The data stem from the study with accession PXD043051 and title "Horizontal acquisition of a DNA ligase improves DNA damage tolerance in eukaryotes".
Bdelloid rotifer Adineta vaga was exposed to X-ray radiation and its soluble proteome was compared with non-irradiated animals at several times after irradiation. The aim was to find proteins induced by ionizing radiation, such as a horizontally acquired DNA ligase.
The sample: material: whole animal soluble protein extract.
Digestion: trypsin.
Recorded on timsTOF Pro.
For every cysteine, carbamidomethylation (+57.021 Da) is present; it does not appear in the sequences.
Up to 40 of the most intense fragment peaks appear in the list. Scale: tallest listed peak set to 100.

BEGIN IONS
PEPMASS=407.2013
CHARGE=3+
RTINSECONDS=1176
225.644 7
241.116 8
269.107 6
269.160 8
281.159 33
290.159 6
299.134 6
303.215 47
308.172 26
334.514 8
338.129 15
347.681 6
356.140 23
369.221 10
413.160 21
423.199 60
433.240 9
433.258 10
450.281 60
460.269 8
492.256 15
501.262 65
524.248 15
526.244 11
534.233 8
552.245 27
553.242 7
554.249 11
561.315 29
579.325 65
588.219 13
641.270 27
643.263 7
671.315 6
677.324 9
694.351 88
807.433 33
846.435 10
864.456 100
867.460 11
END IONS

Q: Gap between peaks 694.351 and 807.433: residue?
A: It works out to 113.082, which fits leucine or isoleucine (L/I) (residue mass 113.084).

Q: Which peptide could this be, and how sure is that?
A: SMHGLDEFKR - confident, 99%

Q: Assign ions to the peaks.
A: y3++ = 225.644, internal MH = 269.107, y4-H2O++ = 281.159, y2 = 303.215, internal HGL = 308.172, b3-H2O = 338.129, y5++ = 347.681, b3 = 356.140, b4 = 413.160, internal HGLD = 423.199, y3-NH3 = 433.258, y3 = 450.281, y8-H2O++ = 492.256, y8++ = 501.262, b5 = 526.244, y4-H2O = 561.315, y4 = 579.325, b6 = 641.270, y5-NH3 = 677.324, y5 = 694.351, y6 = 807.433, y7 = 864.456

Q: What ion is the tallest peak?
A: m/z 864.456 = y7; the last 7 residues (GLDEFKR), charge 1+.

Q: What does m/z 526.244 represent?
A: What appears at m/z 526.244 is b5, namely the first 5 residues (SMHGL), charge 1+.